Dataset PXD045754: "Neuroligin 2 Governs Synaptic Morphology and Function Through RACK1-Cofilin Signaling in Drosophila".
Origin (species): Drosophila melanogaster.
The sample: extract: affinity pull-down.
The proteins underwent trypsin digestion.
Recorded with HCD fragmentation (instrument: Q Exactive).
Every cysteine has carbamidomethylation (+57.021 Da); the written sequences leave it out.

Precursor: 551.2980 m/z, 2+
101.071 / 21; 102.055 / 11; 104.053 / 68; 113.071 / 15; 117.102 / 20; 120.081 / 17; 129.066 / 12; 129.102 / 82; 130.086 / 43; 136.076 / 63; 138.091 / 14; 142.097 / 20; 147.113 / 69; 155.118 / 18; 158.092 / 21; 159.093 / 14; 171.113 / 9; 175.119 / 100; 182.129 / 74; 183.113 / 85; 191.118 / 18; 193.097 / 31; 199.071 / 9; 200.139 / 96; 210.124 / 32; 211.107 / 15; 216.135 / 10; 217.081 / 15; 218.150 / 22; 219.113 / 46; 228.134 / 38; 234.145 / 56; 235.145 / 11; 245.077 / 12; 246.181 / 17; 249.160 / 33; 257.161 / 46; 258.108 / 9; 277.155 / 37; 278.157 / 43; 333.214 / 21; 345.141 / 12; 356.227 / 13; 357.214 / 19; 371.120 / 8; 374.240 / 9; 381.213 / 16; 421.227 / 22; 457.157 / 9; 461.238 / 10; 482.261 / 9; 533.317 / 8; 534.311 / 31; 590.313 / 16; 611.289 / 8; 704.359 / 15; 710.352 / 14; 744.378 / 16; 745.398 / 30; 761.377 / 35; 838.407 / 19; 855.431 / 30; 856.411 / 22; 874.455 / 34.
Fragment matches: {"a1": 101.07, "immonium E": 102.06, "y1-H2O": 129.10, "y1-NH3": 130.09, "y1": 147.11, "a2": 200.14, "b2-H2O": 210.12, "b2-NH3": 211.11, "b2": 228.13, "y2": 246.18, "int SEQ": 345.14, "y3-H2O": 356.23, "y3-NH3": 357.21, "y3": 374.24, "b4-NH3": 381.21, "y5": 590.31, "y6": 704.36, "b7-H2O": 710.35, "y7": 761.38, "b8-H2O": 838.41, "b8": 856.41, "y8": 874.46}
Peptide matches:
- QVLGNSEQVK: 99%
Formula: C46H80N14O17
Precursor error: -1.0 ppm
Matched intensity: 36%
Taxon: Drosophila melanogaster
Observed mass: 1100.581 Da